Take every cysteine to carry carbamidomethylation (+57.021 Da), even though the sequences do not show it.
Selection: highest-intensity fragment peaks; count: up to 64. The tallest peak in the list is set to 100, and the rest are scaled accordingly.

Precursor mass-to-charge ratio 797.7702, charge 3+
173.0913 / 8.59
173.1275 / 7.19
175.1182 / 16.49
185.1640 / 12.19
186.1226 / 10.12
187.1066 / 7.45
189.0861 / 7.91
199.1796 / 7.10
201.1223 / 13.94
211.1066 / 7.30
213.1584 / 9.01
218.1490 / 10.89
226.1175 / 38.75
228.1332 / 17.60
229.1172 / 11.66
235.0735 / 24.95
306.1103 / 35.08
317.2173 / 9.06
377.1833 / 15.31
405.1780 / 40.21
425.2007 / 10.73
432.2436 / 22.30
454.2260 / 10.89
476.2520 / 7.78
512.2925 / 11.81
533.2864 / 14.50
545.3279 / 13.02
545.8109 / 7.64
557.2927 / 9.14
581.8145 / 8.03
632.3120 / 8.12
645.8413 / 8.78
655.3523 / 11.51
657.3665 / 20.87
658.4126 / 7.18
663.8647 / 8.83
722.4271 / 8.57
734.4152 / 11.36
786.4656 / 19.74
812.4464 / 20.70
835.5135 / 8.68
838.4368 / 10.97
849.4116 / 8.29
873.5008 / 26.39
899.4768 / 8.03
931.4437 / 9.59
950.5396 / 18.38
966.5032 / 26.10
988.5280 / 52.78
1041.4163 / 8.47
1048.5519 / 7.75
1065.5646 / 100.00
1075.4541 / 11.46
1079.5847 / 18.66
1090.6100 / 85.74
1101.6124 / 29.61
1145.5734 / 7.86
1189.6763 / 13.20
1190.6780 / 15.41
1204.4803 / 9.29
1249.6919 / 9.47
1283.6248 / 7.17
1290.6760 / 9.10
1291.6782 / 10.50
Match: VQQRPLLDDPQLDSGALIDVAK [near certain]
PTMs: none | Theoretical neutral mass: 2390.2805 Da | Precursor error: +3.4 ppm | Share of listed intensity explained: 48% | Order not shown by the fragments: V1-Q2, Q3-R4, P5-L6, G15-A16, A21-K22
Annotation: 218.1490 y2 +AK, 317.2173 y3 +V, 432.2436 y4 +D, 545.3279 y5 +I, 658.4126 y6 +L, 786.4656 y8 +GA, 873.5008 y9 +S, 988.5280 y10 +D, 1101.6124 y11 +L, 663.8647 y13 2+ +PQ, 228.1332 b2 +VQ, 512.2925 b4 +QR, 722.4271 b6 +PL, 835.5135 b7 +L, 950.5396 b8 +D, 1065.5646 b9 +D, 533.2864 b9 2+, 581.8145 b10 2+ +P, 1290.6760 b11 +Q, 645.8413 b11 2+, 201.1223 y2-NH3, 655.3523 y13-NH3 2+, 211.1066 b2-NH3, 226.1175 int PQ, 229.1172 int LD, 454.2260 int DPQL, 1291.6782 b11 13C

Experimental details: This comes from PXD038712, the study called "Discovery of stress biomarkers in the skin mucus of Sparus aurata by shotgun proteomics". The sample was taken from Sparus aurata. The sample: material: skin mucus; treatment: hypoxia. Cleavage enzyme: trypsin. Mass spectrometer: Q Exactive.